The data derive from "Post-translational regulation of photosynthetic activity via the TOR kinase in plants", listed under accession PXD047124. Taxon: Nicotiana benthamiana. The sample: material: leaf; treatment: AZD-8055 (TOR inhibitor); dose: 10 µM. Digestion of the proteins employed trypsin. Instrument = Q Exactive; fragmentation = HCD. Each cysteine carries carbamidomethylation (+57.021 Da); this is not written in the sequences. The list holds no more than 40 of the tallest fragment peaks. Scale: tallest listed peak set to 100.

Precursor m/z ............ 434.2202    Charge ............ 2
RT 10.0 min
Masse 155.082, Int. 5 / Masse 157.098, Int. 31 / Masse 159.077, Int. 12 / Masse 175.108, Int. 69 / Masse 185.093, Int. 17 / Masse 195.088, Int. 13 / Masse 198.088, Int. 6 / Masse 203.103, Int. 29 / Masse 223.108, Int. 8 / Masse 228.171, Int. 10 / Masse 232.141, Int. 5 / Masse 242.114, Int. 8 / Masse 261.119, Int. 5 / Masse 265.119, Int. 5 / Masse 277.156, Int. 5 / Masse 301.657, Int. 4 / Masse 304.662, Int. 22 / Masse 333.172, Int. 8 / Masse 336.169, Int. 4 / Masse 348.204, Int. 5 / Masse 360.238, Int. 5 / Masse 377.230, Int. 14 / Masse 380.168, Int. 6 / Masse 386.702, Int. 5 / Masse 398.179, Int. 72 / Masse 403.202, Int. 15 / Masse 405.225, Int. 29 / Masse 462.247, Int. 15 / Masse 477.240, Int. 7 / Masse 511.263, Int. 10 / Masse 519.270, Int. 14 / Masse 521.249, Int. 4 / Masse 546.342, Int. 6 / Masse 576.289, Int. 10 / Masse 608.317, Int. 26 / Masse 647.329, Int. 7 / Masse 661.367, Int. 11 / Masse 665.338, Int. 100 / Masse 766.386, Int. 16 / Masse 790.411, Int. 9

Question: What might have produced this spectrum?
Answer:
- TTGPIHGGGA, probability 99%

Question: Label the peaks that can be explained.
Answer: 261.119: y4+; 398.179: y5+; 511.263: y6+; 608.317: y7+; 304.662: y7++; 665.338: y8+; 333.172: y8++; 766.386: y9+; 203.103: b2+; 185.093: b2-H2O+; 242.114: b3-H2O+; 175.108: a2+; 155.082: internal-GP; 159.077: internal-TG; 195.088: internal-HG; 348.204: internal-PIH; 405.225: internal-GPIH; 462.247: internal-PIHGG; 519.270: internal-PIHGGG

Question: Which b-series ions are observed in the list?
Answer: b2.

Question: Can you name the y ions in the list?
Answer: y4, y5, y6, y7, y8 and y9.